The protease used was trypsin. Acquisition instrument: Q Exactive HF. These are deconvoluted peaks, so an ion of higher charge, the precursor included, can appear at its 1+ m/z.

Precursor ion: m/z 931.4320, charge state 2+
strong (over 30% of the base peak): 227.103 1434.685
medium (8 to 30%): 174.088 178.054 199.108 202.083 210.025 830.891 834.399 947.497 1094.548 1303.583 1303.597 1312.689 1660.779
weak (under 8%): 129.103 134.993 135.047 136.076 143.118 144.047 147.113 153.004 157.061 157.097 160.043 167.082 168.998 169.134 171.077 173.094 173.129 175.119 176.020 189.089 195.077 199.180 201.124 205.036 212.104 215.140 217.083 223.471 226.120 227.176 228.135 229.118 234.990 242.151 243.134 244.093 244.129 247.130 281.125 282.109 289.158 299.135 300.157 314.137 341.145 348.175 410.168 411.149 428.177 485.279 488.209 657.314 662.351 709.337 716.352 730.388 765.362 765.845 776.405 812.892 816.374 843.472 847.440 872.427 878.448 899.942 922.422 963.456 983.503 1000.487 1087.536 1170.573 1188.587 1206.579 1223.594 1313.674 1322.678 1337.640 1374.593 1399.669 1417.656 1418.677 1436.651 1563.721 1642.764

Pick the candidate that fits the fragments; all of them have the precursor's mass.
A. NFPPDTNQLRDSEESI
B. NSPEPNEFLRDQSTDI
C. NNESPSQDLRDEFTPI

NSPEPNEFLRDQSTDI, labeled B.

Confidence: 99%
Peak labels:
171.077,int(ST-H2O)
174.088,a2
189.089,int(ST)
199.108,int(PE-CO)
202.083,b2
212.104,int(PN)
217.083,int(TD)
227.103,int(PE)
229.118,y2-H2O
244.093,int(NE)
247.130,y2
281.125,b3-H2O
282.109,b3-NH3
299.135,b3
314.137,int(SPE)
341.145,int(EPN)
348.175,y3
410.168,b4-H2O
411.149,b4-NH3
428.177,b4
709.337,y12-NH3 2+
816.374,y7-H2O
830.891,y14 2+
834.399,y7
922.422,precursor-H2O 2+
947.497,y8
1094.548,y9
1206.579,y10-NH3
1223.594,y10
1337.640,y11
1417.656,y12-NH3
1434.685,y12
1563.721,y13
1642.764,y14-H2O
1660.779,y14